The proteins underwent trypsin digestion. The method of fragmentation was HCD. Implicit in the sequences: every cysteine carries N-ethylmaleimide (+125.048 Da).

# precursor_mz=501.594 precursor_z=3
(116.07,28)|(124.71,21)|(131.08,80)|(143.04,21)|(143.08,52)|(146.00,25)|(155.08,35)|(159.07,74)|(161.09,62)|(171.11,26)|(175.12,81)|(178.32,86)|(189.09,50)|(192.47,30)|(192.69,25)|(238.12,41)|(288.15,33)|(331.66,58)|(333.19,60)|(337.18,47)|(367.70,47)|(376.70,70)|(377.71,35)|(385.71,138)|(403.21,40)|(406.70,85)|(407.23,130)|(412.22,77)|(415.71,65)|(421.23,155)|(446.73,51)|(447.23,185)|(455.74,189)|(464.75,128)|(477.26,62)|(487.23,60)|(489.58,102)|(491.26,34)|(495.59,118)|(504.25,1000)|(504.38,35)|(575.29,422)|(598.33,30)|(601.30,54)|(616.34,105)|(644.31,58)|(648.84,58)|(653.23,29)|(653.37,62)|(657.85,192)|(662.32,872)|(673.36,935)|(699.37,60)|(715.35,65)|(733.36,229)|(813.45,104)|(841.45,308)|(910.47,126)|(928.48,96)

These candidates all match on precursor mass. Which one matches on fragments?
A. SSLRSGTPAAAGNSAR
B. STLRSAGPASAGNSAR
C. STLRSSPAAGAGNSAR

B
The b and y ion matches total 8 for A, 21 for B and 11 for C.

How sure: 0.99
Ions assigned: y1 175.12, y3 333.19, y4 447.23, y5 504.25, y6 575.29, y6 2+ 288.15, y7 662.32, y7 2+ 331.66, y8 733.36, y9 2+ 415.71, y13 2+ 601.30, y14 2+ 657.85, b2 189.09, b6 616.34, b7 673.36, b7 2+ 337.18, b8 2+ 385.71, b9 841.45, b9 2+ 421.23, b10 928.48, b10 2+ 464.75, y5-NH3 487.23, y7-H2O 644.31, y8-H2O 715.35, y9-H2O 2+ 406.70, y14-H2O 2+ 648.84, b6-H2O 598.33, b8-H2O 2+ 376.70, b9-H2O 2+ 412.22, b10-H2O 910.47, b10-H2O 2+ 455.74, b11-H2O 2+ 491.26, a2 161.09, precursor-H2O 3+ 495.59, SA-CO internal 131.08, GP internal 155.08, SA internal 159.07